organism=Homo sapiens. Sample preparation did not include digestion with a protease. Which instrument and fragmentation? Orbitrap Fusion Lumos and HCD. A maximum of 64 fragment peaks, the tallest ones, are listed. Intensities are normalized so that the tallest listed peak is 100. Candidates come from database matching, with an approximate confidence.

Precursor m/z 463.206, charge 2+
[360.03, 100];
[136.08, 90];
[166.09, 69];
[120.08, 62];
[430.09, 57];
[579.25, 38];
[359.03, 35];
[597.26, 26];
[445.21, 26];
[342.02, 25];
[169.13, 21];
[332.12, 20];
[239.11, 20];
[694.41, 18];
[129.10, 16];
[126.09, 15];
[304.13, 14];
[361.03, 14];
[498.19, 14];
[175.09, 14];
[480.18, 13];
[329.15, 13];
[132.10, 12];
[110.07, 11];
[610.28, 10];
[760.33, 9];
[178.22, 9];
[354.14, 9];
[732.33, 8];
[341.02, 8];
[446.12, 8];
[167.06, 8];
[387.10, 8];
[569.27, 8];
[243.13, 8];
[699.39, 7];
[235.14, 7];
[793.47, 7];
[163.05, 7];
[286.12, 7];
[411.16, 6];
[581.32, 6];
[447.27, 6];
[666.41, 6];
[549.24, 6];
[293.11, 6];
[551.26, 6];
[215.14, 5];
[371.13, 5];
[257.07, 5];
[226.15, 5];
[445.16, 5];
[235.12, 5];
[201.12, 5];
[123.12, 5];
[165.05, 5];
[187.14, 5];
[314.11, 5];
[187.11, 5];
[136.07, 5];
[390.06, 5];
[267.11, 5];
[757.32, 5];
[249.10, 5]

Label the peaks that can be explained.
166.09 -> y1 +F, 329.15 -> y2 +Y, 239.11 -> b2 +TH, 354.14 -> b3 +D, 411.16 -> b4 +G, 498.19 -> b5 +S, 597.26 -> b6 +V, 760.33 -> b7 +Y, 480.18 -> b5-H2O, 579.25 -> b6-H2O, 569.27 -> a6, 732.33 -> a7, 110.07 -> Imm-H, 120.08 -> Imm-F, 136.08 -> Imm-Y

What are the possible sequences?
1. THDGSVYF (prob. 99%)

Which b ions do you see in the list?
b2, b3, b4, b5, b6 and b7.

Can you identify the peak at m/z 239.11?
The signal at m/z 239.11 is annotated b2: the first 2 residues (TH), charge 1+.

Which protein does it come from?
WD repeat and SOCS box-containing protein 1 (WSB1, Q9Y6I7), residues 370 to 377.